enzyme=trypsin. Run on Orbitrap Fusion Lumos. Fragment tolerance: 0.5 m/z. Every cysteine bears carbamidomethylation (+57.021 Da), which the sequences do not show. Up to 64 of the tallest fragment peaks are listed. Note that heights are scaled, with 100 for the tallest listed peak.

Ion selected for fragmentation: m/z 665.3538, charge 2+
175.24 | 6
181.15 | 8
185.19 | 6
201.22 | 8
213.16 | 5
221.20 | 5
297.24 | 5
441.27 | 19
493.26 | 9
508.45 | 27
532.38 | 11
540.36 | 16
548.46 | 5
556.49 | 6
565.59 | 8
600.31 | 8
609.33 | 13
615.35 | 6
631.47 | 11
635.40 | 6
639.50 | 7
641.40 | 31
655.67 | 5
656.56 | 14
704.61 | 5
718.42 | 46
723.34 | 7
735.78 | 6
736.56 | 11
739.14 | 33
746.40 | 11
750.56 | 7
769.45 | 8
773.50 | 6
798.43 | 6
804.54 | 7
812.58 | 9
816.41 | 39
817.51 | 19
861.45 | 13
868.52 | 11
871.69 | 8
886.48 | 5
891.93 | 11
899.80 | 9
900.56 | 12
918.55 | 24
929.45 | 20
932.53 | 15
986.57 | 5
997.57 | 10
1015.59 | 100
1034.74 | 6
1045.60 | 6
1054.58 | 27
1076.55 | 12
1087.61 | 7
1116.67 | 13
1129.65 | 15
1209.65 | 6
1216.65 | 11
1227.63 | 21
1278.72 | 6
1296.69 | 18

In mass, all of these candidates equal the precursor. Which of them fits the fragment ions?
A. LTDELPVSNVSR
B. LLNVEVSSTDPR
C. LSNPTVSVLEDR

Option: C; peptide: LSNPTVSVLEDR. Matched b and y ions by option: 3 for A, 2 for B and 13 for C.

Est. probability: 99%
Labelled peaks:
- y9, 1015.59
- y6, 718.42
- y9^2+, 508.45
- y8, 918.55
- y7, 817.51
- y10, 1129.65
- p-H2O^2+, 656.56
- y8-H2O, 900.56
- y4, 532.38
- y5, 631.47
- y11, 1216.65
- y9-H2O, 997.57
- b2, 201.22
- y10^2+, 565.59
- b8, 798.43
- y10-H2O^2+, 556.49
- y1, 175.24
- b3-H2O, 297.24